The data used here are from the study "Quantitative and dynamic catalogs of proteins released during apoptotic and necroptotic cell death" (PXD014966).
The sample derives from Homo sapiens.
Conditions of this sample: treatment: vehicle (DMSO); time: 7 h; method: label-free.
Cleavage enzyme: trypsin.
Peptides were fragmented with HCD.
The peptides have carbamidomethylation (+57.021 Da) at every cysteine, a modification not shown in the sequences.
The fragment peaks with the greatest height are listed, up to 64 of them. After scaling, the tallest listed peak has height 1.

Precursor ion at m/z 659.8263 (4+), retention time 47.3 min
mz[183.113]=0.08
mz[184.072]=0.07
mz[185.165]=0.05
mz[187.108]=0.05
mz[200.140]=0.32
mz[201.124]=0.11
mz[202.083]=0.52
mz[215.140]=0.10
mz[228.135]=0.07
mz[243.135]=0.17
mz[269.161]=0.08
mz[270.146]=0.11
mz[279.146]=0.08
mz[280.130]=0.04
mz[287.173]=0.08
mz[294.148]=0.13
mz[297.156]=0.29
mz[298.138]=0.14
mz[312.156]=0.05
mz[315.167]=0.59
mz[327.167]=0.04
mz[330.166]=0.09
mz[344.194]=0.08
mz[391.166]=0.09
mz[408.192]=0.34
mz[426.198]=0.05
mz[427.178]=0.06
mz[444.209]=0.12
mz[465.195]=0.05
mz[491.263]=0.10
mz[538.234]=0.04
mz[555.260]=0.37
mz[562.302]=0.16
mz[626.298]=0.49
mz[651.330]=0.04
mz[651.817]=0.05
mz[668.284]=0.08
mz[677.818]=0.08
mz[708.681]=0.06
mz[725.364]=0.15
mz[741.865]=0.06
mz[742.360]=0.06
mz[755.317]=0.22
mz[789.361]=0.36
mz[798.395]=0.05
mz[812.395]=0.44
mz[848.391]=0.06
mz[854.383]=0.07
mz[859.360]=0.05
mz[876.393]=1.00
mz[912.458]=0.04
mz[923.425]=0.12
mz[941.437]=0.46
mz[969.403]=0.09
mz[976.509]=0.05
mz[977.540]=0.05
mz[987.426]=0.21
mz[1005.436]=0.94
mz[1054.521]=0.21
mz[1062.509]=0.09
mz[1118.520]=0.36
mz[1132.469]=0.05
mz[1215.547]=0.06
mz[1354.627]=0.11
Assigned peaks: a2 (200.140) | b2 (228.135) | a3 (315.167) | y17+++ (651.330) | b7-NH3 (668.284) | y12++ (677.818) | y19+++ (708.681) | y13++ (741.865) | y13++ isotope (742.360) | y16++ (912.458) | y19++ (1062.509) | y12 (1354.627)
First choice: NIDGIGDQEVIKPENGEHQDSTLK, highly likely, 90%
Modifications: none
Molecular formula: C110H178N32O43
Calculated mass: 2635.2726 Da
Cleavages seen: 6 of 23
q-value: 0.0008
Source protein: Putative E3 ubiquitin-protein ligase UBR7 (UBR7, Q8N806)
Residues: 214-237
Organism: Homo sapiens
Another precursor seems to contribute: NSLESYAFNM[Oxidation]K (2+), giving b2 (202.083) | y2 (294.148) | y3 (408.192) | b4 (444.209) | y4 (555.260) | y5 (626.298) | y6 (789.361) | y7 (876.393) | y8 (1005.436) | y9 (1118.520)